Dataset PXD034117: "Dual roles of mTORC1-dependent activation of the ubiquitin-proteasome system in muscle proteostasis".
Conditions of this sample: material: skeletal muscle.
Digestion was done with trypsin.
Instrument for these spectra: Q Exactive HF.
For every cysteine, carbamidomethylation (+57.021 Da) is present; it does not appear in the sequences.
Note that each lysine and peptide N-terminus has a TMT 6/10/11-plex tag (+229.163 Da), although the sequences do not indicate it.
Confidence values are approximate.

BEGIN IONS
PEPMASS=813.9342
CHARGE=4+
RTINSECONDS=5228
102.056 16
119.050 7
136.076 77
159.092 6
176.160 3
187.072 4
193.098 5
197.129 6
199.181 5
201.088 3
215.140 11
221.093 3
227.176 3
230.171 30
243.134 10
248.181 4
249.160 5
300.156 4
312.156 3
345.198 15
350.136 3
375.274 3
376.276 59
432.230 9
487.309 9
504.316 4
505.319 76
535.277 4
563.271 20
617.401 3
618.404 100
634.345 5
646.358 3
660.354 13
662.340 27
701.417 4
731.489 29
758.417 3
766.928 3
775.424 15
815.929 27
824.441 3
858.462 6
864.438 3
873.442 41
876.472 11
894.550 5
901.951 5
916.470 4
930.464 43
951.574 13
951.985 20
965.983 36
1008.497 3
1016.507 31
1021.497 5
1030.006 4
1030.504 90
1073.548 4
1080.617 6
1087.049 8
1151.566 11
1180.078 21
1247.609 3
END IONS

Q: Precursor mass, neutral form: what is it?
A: 3251.708 Da, found by subtracting 1.00728 from the m/z and multiplying the difference by 4.

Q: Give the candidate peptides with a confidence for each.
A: DSMVLTWTRPVDDGGAEIEGYILEK 0.99

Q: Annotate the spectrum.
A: y1+ (376.276), y2+ (505.319), y3+ (618.404), y4+ (731.489), y5+ (894.550), y6+ (951.574), y7+ (1080.617), b1+ (345.198), b2+ (432.230), b3+ (563.271), b4+ (662.340), b5+ (775.424), b6+ (876.472), b9++ (660.354), b11++ (758.417), b12++ (815.929), b13++ (873.442), b14++ (901.951), b15++ (930.464), b16++ (965.983), b17++ (1030.504), b18++ (1087.049), b19++ (1151.566), b20++ (1180.078), y2-H2O+ (487.309), b6-H2O+ (858.462), b13-H2O++ (864.438), b17-H2O++ (1021.497), a3+ (535.277), a4+ (634.345), int(EG) (187.072), int(GY-CO) (193.098), int(PV) (197.129), int(IL-CO) (199.181), int(AE) (201.088), int(LT) (215.140), int(GY) (221.093), int(IL) (227.176), int(EI) (243.134), int(IEG) (300.156), int(PVD) (312.156), int(EGY) (350.136), Imm-E (102.056), Imm-Y (136.076), Imm-W (159.092), cleaved tag (230.171)

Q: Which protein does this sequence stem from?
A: Titin (Ttn, A2ASS6), residues 26705 to 26729.